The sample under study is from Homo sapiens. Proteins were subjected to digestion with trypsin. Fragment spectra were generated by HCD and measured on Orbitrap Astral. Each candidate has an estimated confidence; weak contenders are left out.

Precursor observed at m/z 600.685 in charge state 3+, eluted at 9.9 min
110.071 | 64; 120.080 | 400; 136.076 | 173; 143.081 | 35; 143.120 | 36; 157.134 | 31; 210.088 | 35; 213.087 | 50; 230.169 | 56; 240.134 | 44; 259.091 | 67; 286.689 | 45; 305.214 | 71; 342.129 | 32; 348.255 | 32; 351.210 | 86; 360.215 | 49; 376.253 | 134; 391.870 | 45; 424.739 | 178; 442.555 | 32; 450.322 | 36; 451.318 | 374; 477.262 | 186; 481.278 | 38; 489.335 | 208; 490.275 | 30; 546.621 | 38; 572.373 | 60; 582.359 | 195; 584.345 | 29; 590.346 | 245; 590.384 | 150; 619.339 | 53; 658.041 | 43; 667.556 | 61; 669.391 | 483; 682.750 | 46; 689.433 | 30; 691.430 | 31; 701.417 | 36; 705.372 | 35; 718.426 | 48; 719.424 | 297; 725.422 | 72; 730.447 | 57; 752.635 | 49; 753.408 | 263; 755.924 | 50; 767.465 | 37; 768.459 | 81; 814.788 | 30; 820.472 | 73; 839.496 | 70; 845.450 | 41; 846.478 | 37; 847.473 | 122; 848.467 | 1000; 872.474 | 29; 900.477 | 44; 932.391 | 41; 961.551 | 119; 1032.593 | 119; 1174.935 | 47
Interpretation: [TMTpro]-AITEELAVSMK[TMTpro]
Confidence in the match: very high, 99%
Could also be: none in contention
Elemental formula: C67[13C]14H140N14[15N]4O24S; Intensity explained: 53%; Bond coverage: 10 of 10; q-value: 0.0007; Protein: Neurofilament medium polypeptide (NEFM, P07197); Position in protein: 475-485; Organism: Homo sapiens; Precursor neutral mass: 1799.033 Da; Cleavage: one end was not made by the enzyme
Identified fragments: EE internal 259.091; whole tag 305.214; a1 348.255; b1 376.253; y1 451.318; b2 489.335; b3-H2O 572.373; y2 582.359; b3 590.384; y3 669.391; a4 691.430; b4-H2O 701.417; b4 719.424; y4 768.459; a5 820.472; y5 839.496; b5 848.467; b6 961.551; b7 1032.593